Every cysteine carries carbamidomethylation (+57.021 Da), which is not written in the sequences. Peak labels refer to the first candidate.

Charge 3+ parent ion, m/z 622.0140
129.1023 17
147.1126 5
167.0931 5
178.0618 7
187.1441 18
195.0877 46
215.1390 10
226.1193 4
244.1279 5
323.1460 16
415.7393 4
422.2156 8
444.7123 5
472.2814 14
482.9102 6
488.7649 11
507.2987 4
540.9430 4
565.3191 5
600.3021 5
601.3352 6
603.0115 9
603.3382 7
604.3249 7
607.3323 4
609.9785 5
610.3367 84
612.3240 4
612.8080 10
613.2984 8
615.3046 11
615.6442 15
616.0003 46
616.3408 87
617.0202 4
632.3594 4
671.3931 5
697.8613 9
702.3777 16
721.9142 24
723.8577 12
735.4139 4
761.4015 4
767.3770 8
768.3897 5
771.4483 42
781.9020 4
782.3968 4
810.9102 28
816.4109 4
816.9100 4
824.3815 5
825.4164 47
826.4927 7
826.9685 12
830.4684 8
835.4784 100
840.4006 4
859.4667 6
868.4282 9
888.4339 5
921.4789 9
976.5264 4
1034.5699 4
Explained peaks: 147.1126 y_1 +K | 601.3352 y_6 | 702.3777 y_7 +T | 830.4684 y_8 +K | 415.7393 y_8^2 | 472.2814 y_9^2 +I | 565.3191 y_11^2 +GE | 671.3931 y_13^2 +VL | 721.9142 y_14^2 +T | 771.4483 y_15^2 +V | 835.4784 y_16^2 +Q | 603.0115 y_17^3 +H | 195.0877 b_2 +GH | 323.1460 b_3 +Q | 422.2156 b_4 +V | 735.4139 b_7 +TVL | 921.4789 b_9 +GE | 1034.5699 b_10 +I | 632.3594 b_12^2 +KT | 761.4015 b_15^2 +GNS | 859.4667 b_17^2 +PV | 129.1023 y_1-18 | 826.9685 y_16-17^2 | 604.3249 b_6-18 | 167.0931 a_2 | 616.3408 precursor-17^3
Suggested sequence: GHQVTVLGEIKTGNSPVK [confident, 99%]
Molecular formula: C81H138N24O26 | Mass error: -0.7 ppm | Observed mass: 1863.020 Da

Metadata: Experimental condition: run type: standard. Acquired with HCD fragmentation. Sample: chemically synthesised peptides.